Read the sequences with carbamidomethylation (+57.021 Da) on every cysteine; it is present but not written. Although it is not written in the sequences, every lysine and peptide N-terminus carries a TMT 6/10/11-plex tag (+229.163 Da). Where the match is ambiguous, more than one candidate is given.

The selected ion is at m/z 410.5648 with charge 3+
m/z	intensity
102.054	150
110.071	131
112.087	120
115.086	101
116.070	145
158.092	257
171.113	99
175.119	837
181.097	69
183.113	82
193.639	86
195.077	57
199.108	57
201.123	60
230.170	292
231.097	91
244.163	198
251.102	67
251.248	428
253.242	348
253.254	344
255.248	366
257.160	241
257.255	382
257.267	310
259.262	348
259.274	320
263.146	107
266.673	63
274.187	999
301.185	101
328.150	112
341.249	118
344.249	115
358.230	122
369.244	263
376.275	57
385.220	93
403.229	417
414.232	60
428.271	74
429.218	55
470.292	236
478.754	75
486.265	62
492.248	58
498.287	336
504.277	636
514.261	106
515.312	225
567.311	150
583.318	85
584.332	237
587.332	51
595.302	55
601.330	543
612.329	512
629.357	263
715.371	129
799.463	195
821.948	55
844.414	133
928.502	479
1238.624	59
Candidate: RENPTEVR, probability 99%
PTMs: only the fixed ones
Molecular formula: C48[13C]4H89N16[15N]O17
Monoisotopic mass: 1228.6727 Da
Precursor error: -0.1 ppm
Cleavages seen: 7 of 7
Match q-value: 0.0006
Precursor neutral mass: 1228.673 Da
Stretches of unproven order: none
Fragment ions: 102.054: imm. E | 112.087: imm. R-NH3 | 158.092: y1-NH3 | 171.113: internal-PT-CO | 175.119: y1 | 181.097: internal-PT-H2O | 193.639: b1^2 | 199.108: internal-PT | 230.170: tag ion | 231.097: internal-TE | 257.160: y2-NH3 | 274.187: y2 | 328.150: internal-PTE | 385.220: y3-H2O | 403.229: y3 | 414.232: b5^2 | 478.754: b6^2 | 486.265: y4-H2O | 498.287: b2-NH3 | 504.277: y4 | 515.312: b2 | 583.318: y5-H2O | 601.330: y5 | 612.329: b3-NH3 | 629.357: b3 | 715.371: y6 | 844.414: y7

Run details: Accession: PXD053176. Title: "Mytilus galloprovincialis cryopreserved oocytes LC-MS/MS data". Sample species: Mytilus galloprovincialis. Sample details: material: oocytes; multiplexed conditions: seawater control, DMSO 1.5 M, ethylene glycol 1.5 M, each cryoprotectant with flash freezing or monitored slow freezing; fraction: 2. The peptides come from proteins digested with trypsin. Mass spectrometer: LTQ Orbitrap Elite.